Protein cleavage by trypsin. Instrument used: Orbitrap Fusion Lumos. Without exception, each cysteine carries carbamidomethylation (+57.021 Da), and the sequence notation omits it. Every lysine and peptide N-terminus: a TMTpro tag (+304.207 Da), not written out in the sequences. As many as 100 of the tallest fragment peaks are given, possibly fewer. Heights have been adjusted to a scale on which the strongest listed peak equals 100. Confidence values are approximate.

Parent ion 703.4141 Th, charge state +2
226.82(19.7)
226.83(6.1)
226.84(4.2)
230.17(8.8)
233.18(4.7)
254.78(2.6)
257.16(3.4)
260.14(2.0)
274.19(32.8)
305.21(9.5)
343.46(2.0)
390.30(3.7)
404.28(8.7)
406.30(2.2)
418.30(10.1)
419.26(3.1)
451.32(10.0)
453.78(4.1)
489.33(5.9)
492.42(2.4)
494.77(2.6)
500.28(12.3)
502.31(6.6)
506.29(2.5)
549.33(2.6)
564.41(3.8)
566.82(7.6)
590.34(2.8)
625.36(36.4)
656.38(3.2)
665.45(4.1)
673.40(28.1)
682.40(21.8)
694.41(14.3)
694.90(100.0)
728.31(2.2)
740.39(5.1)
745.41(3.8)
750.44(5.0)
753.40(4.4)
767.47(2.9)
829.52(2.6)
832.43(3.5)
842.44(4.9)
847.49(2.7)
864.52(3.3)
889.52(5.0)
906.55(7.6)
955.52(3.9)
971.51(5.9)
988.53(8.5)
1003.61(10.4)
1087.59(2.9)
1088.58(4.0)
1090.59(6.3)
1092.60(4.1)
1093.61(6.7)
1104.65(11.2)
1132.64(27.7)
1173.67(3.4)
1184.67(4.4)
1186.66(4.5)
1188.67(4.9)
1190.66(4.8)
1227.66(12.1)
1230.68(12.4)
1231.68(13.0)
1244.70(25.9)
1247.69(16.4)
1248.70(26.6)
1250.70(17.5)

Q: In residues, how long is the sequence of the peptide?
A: Residues: 9.

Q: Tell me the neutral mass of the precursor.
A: Multiplying (m/z − 1.00728) by 2 gives a neutral mass of 1404.814 Da.

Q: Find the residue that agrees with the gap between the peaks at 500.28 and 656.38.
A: Gap 156.10: arginine (R), residue mass 156.10.

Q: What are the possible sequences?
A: IAFNRPEVR
How sure: 0.99

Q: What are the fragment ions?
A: 257.16 [y2-NH3], 274.19 [y2], 305.21 [cleaved tag], 390.30 [a1], 418.30 [b1], 453.78 [b5^2+], 489.33 [b2], 494.77 [y8^2+], 500.28 [y4], 502.31 [b6^2+], 566.82 [b7^2+], 656.38 [y5], 694.41 [prec-H2O^2+], 694.90 [prec-NH3^2+], 750.44 [b4], 753.40 [y6-NH3], 889.52 [b5-NH3], 906.55 [b5], 971.51 [y8-NH3], 988.53 [y8], 1003.61 [b6], 1104.65 [a7], 1132.64 [b7]

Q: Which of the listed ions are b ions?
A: b1, b2, b4, b5, b6 and b7.

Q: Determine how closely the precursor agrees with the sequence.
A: Theoretical m/z = 703.4154, thus error = -1.8 ppm.

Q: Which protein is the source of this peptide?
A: 1,4-dihydroxy-2-naphthoyl-CoA synthase (menB, Q6MHP8), residues 35 to 43.

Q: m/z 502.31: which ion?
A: Identity of m/z 502.31: b6^2+ - the first 6 residues (IAFNRP), charge 2+.